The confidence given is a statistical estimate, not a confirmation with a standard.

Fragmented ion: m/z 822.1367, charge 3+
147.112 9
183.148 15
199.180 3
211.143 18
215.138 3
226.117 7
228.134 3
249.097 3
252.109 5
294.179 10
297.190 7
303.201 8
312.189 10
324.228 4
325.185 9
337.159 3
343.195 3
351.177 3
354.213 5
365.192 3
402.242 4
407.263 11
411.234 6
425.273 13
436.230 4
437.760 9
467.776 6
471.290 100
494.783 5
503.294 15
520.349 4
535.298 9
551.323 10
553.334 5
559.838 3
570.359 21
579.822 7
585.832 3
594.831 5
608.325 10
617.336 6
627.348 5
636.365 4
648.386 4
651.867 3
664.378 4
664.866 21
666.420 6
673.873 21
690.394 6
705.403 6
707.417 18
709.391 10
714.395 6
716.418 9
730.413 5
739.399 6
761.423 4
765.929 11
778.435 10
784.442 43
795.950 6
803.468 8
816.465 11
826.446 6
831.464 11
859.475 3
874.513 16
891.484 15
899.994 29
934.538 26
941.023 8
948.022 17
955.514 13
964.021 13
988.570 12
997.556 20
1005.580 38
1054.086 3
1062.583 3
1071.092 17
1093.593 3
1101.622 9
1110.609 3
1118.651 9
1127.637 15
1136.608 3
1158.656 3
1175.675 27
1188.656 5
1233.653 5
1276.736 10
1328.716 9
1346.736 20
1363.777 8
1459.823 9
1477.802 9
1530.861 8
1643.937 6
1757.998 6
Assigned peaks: 147.112 (y1), 303.201 (y3), 471.290 (y5), 570.359 (y6), 707.417 (y7), 354.213 (y7²⁺), 411.234 (y8²⁺), 934.538 (y9), 467.776 (y9²⁺), 1005.580 (y10), 503.294 (y10²⁺), 1118.651 (y11), 559.838 (y11²⁺), 1175.675 (y12), 1276.736 (y13), 1363.777 (y14), 1477.802 (y15), 739.399 (y15²⁺), 795.950 (y16²⁺), 831.464 (y17²⁺), 899.994 (y18²⁺), 964.021 (y19²⁺), 1071.092 (y21²⁺), 714.395 (y21³⁺), 1127.637 (y22²⁺), 784.442 (y23³⁺), 211.143 (b2), 324.228 (b3), 425.273 (b4), 666.420 (b6), 803.468 (b7), 402.242 (b7²⁺), 874.513 (b8), 437.760 (b8²⁺), 1101.622 (b10), 551.323 (b10²⁺), 1188.656 (b11), 594.831 (b11²⁺), 1346.736 (b13), 673.873 (b13²⁺), 1459.823 (b14), 730.413 (b14²⁺), 1530.861 (b15), 765.929 (b15²⁺), 1643.937 (b16), 1757.998 (b17), 948.022 (b18²⁺), 997.556 (b19²⁺), 553.334 (y6-NH3), 690.394 (y7-NH3), 494.783 (y10-NH3²⁺), 1158.656 (y12-NH3), 891.484 (y18-NH3²⁺), 955.514 (y19-NH3²⁺), 1062.583 (y21-NH3²⁺), 407.263 (b4-H2O), 520.349 (b5-H2O), 585.832 (b11-H2O²⁺), 636.365 (b12-H2O²⁺), 1328.716 (b13-H2O), 664.866 (b13-H2O²⁺), 183.148 (a2), 816.465 (precursor-NH3³⁺), 215.138 (int LT), 226.117 (int PAG), 228.134 (int LN), 252.109 (int NH), 294.179 (int PLT-H2O), 312.189 (int PLT), 325.185 (int VPAG), 337.159 (int QHA), 343.195 (int TIQ), 351.177 (int NHV), 365.192 (int LNH), 436.230 (int HALN)
Proposed peptide: IPLTIQHALNSTGIALNHVPAGVK [0.95]
PTMs: none
Molecular formula: C111H186N32O31
Theoretical neutral mass: 2463.3962 Da
Mass error: -3.2 ppm
Cleavages seen: 21 of 23
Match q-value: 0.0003
Measured neutral mass: 2463.388 Da

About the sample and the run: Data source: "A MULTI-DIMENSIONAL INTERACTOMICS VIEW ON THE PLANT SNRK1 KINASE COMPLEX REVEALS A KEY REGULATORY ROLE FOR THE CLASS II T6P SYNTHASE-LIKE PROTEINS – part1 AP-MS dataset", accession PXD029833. The sample is from Arabidopsis thaliana. The protease here was trypsin.